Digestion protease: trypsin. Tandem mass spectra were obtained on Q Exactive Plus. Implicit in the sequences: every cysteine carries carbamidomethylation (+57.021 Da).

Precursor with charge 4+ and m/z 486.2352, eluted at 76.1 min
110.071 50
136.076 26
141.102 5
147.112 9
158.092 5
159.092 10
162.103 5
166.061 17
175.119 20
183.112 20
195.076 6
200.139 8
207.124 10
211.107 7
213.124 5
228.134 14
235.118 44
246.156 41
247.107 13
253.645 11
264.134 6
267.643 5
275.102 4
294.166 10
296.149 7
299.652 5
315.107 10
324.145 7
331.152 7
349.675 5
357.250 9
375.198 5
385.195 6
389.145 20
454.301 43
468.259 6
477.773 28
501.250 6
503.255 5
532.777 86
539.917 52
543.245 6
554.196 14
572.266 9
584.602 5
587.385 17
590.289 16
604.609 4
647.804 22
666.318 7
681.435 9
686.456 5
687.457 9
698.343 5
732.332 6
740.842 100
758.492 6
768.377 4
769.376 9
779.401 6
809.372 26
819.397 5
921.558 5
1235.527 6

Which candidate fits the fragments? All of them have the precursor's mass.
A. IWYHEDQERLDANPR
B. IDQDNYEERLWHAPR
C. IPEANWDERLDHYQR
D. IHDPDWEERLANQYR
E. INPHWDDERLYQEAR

Candidate E: INPHWDDERLYQEAR.

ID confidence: confident
Explained peaks: imm(H) (110.07); imm(Y) (136.08); y1-NH3 (158.09); imm(W) (159.09); y1 (175.12); a2 (200.14); PH-CO internal (207.12); b2-NH3 (211.11); b2 (228.13); PH internal (235.12); y2 (246.16); HW-CO internal (296.15); HW internal (324.15); y3 (375.20); y7++ (468.26); y4 (503.26); y8++ (532.78); y12+++ (539.92); HWDD internal (554.20); y13+++ (572.27); y9++ (590.29); y10++ (647.80); y5 (666.32); y11-NH3++ (732.33); y11++ (740.84); y6 (779.40); y12++ (809.37)